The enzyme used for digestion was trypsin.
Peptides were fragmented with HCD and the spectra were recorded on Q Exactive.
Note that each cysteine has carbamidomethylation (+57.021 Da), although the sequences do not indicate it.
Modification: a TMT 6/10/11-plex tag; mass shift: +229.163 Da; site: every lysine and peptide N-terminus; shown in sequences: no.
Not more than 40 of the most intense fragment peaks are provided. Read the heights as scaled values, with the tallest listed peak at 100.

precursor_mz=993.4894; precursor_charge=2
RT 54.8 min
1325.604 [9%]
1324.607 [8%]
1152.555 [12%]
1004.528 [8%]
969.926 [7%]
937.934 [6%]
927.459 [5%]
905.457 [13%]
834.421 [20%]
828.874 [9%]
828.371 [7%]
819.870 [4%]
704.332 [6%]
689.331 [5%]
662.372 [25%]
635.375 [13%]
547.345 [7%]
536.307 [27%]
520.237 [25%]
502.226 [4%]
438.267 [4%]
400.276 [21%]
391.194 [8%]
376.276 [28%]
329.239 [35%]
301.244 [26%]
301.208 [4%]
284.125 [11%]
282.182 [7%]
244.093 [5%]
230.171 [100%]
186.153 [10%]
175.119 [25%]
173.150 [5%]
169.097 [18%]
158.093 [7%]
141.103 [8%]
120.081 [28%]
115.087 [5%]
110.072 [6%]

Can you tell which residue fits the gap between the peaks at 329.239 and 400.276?
A difference of 71.037 is observed; it matches alanine (A), residue mass 71.037.

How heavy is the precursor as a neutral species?
1984.964 Da; that is (m/z − 1.00728) times 2.

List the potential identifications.
VAFDGDAVLFSDESER (very high)

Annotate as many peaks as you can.
* 230.171 = whole tag
* 329.239 = b1
* 120.081 = imm(F)
* 301.244 = a1
* 662.372 = b4
* 175.119 = y1
* 520.237 = y4
* 400.276 = b2
* 834.421 = b6
* 905.457 = b7
* 1152.555 = y10
* 1325.604 = y12 M+1
* 391.194 = y3
* 1324.607 = y12
* 1004.528 = b8
* 158.093 = y1-NH3
* 547.345 = b3
* 244.093 = internal GDA
* 502.226 = y4-H2O